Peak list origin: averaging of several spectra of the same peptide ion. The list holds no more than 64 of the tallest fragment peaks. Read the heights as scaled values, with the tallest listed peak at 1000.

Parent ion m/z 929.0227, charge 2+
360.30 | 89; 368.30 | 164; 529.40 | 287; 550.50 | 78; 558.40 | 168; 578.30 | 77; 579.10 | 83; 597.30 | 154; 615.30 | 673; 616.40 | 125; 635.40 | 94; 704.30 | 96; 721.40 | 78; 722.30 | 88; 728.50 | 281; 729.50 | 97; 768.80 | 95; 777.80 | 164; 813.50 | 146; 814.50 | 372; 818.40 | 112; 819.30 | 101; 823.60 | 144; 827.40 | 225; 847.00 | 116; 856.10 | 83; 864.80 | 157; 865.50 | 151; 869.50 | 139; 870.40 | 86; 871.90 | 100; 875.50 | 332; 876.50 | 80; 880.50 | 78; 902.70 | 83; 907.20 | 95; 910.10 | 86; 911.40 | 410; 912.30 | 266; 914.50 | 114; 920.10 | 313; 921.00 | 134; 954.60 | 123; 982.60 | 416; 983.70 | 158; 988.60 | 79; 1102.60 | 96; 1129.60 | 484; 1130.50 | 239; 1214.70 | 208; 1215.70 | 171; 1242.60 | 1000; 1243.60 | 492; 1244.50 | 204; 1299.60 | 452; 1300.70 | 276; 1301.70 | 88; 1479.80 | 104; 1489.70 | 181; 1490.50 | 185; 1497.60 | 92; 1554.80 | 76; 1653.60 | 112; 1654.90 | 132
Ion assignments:
y4: 360.30
y6 +PT: 558.40
y7 +G: 615.30
y8 +L: 728.50
y9 +F: 875.50
y10 +L: 988.60
y15: 1489.70
y16++ +R: 823.60
y17++ +N: 880.50
b3 +PNR: 368.30
b5 +PI: 578.30
b6 +G: 635.40
b7 +S: 722.30
b8 +F: 869.50
b9 +L: 982.60
b10 +F: 1129.60
b11 +L: 1242.60
b12 +G: 1299.60
b15 +PTG: 1554.80
b17++ +VG: 856.10
y7-H2O: 597.30
y16-H2O++: 814.50
b7-H2O: 704.30
b14-H2O: 1479.80
a5: 550.50
a11: 1214.70
p-H2O++: 920.10
y7 isotope: 616.40
y8 isotope: 729.50
b8 isotope: 870.40
y9 isotope: 876.50
b9 isotope: 983.70
b10 isotope: 1130.50
b11 isotope: 1243.60
b12 isotope: 1300.70
y15 isotope: 1490.50
Match: PNRPIGSFLFLGPTGVGK - near certain
Formula: C87H137N23O22; Monoisotopic mass: 1856.0309 Da; Cleavages seen: 14 of 17; Stretches of unproven order: P4-I5, P13-T14, V16-G17

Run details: Sample origin: Escherichia coli. Fragmented by CID. Low-resolution MS/MS; allow 0.5 m/z on fragment masses.